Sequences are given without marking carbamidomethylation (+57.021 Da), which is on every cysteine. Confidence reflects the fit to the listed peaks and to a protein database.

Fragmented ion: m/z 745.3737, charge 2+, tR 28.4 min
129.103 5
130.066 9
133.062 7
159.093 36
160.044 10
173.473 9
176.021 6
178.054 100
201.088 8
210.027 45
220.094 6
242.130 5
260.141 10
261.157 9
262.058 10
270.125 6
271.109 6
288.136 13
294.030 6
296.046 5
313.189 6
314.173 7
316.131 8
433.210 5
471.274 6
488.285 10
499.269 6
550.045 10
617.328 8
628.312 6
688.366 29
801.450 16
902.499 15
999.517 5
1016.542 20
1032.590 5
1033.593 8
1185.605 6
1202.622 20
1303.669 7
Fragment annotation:
261.157: y2
488.285: y4
617.328: y5
688.366: y6
801.450: y7
902.499: y8
1016.542: y9
1202.622: y10
1303.669: y11
288.136: b2
129.103: y1-H2O
999.517: y9-NH3
1185.605: y10-NH3
270.125: b2-H2O
260.141: a2
201.088: AE internal
314.173: IAE internal
159.093: imm W
Possible identities: {"WTWNTIAENINK": "99%"}
Modified residues: none
Chemical formula: C68H100N18O20
Share of listed intensity explained: 45%
Bonds covered: 9 of 11
Precursor neutral mass: 1488.733 Da
Order taken from the database: N9-I10, N11-K12

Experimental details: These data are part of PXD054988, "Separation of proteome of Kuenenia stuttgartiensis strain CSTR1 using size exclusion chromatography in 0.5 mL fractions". The biological material was derived from Candidatus Kuenenia stuttgartensis. French press lysis, SEC (Superdex 200, 100 mM ammonium bicarbonate), GAPDH internal standard, DTT/IAA, trypsin digestion, C18 desalting, nano-LC-MS/MS on Orbitrap Fusion, 60 min gradient. The protein sample was treated with trypsin for digestion. Measured on Orbitrap Fusion (HCD).